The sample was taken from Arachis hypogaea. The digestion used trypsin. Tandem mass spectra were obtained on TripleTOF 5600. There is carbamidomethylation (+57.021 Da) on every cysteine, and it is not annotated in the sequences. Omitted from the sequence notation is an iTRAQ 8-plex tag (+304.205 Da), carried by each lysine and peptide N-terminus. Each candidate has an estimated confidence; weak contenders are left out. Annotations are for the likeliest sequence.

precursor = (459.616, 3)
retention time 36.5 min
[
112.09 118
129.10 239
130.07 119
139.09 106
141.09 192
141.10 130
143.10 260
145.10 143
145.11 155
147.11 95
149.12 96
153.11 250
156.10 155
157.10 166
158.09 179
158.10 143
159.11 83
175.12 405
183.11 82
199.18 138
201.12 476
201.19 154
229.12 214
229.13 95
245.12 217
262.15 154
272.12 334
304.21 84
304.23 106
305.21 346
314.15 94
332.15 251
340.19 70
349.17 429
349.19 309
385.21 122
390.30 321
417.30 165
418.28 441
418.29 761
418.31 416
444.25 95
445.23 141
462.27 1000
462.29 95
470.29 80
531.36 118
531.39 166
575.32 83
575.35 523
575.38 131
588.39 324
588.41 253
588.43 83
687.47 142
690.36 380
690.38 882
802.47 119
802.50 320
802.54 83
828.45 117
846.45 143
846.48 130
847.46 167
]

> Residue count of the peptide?
10 residues long.

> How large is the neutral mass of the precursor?
(m/z − 1.00728) × 3 = 1375.826 Da.

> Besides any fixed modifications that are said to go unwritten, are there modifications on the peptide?
No modification to report.

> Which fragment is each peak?
y1 +R	175.12
y2 +S	262.15
y3 +S	349.19
y4 +L	462.27
y5 +I	575.35
y6 +D	690.38
y8 +GV	846.48
b1 +I	418.29
b2 +I	531.39
b3 +G	588.41
b4 +V	687.47
b5 +D	802.50
y1-NH3	158.09
y2-NH3	245.12
y3-NH3	332.15
y4-H2O	444.25
y4-NH3	445.23
y8-H2O	828.45
a1	390.30
GV-CO internal	129.10
GV internal	157.10
LS-H2O internal	183.11
LS internal	201.12
DI internal	229.12
GVD internal	272.12
IGVD internal	385.21
immonium R-NH3	112.09

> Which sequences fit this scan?
IIGVDILSSR
Chance of being right: 0.99

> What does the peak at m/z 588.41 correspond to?
At m/z 588.41: b3, corresponding to the first 3 residues (IIG), charge 1+.

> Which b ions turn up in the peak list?
b1, b2, b3, b4 and b5.

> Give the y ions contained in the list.
y1, y2, y3, y4, y5, y6 and y8.

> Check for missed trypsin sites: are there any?
Missed cleavages: none.